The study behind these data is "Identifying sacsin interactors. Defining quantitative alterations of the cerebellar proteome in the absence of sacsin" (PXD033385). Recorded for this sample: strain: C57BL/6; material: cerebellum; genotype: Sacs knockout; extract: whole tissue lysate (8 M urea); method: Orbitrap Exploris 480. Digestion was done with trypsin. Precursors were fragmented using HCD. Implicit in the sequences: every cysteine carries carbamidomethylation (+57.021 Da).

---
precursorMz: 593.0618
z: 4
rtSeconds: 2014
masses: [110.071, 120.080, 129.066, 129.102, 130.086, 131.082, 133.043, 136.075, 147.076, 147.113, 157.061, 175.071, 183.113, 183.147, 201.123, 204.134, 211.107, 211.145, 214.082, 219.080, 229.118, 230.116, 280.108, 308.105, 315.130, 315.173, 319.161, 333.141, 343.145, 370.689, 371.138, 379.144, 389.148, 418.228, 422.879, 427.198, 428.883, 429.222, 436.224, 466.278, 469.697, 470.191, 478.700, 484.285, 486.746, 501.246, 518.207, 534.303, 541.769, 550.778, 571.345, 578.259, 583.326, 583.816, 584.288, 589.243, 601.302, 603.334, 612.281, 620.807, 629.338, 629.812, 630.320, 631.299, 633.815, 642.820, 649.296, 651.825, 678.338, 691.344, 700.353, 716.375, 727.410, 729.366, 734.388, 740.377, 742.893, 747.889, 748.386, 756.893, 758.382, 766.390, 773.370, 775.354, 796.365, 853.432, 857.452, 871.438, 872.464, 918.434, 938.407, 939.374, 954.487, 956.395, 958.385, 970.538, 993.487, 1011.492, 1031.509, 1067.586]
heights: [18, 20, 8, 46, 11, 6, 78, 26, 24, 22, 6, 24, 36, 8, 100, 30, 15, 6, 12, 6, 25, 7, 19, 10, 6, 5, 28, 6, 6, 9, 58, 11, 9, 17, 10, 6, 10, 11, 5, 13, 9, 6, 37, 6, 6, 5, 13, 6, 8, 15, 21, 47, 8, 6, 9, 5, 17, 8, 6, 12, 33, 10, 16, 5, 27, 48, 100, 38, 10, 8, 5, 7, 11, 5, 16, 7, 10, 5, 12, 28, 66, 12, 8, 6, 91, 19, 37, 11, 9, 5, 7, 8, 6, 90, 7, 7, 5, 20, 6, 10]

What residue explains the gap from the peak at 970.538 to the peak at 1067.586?
That is a gap of 97.048, so it matches proline (P) (residue mass 97.053).

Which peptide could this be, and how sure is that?
TRLEAYHTQTTPLVEYYRK, probability 99%

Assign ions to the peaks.
758.382,y5
642.820,b11-H2O²⁺
129.102,y1-H2O
651.825,b11²⁺
857.452,y6
629.338,y4
756.893,b13²⁺
136.075,Imm-Y
147.113,y1
853.432,b7-H2O
110.071,Imm-H
601.302,b10²⁺
734.388,b6
550.778,b9²⁺
466.278,y3
748.386,b13-NH3²⁺
871.438,b7
130.086,y1-NH3
1067.586,y8
370.689,y5-H2O²⁺
691.344,b12-H2O²⁺
541.769,b9-H2O²⁺
740.377,y5-H2O
716.375,b6-H2O
970.538,y7
486.746,b8²⁺
954.487,b8-H2O
534.303,y8²⁺
612.281,internal-EYYR
315.173,y4²⁺
747.889,b13-H2O²⁺
436.224,b7²⁺
700.353,b12²⁺

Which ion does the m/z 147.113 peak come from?
Ion: y1. m/z: 147.113. Corresponds to the last residue (K), charge 1+.

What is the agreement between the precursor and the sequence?
The computed m/z is 593.0617; the error is therefore +0.2 ppm.